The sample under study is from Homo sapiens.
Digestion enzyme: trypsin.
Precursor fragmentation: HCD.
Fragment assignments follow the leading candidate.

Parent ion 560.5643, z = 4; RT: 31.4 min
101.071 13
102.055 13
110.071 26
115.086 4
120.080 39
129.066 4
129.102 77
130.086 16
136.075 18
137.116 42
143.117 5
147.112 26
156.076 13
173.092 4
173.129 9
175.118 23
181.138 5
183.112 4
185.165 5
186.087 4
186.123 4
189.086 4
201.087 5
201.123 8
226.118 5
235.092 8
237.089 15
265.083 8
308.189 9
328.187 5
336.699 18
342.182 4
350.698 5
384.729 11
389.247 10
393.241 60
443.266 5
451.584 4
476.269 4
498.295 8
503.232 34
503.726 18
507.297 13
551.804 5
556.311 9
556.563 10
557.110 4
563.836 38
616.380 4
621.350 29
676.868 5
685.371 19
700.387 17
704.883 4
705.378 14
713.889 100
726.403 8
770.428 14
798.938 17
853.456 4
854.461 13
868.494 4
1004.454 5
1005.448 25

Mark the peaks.
175.118 is y1, 389.247 is y3, 443.266 is y7²⁺, 507.297 is y8²⁺, 563.836 is y9²⁺, 621.350 is y10²⁺, 685.371 is y11²⁺, 713.889 is y12²⁺, 476.269 is y12³⁺, 770.428 is y13²⁺, 798.938 is y14²⁺, 700.387 is b6, 350.698 is b6²⁺, 726.403 is b13²⁺, 868.494 is b15²⁺, 186.123 is y3-H2O²⁺, 498.295 is y8-H2O²⁺, 676.868 is y11-NH3²⁺, 704.883 is y12-H2O²⁺, 705.378 is y12-NH3²⁺, 342.182 is b6-NH3²⁺, 853.456 is b8-NH3, 556.311 is precursor-NH3⁴⁺, 186.087 is int(GQ), 226.118 is int(QP), 101.071 is Q immonium, 120.080 is F immonium, 556.563 is precursor-NH3⁴⁺ M+1

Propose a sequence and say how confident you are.
RPKNFGIGQDIQPKRDLTR, 99%

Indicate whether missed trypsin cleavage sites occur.
The enzyme failed to cut after K3, K14 and R15, giving a count of 3.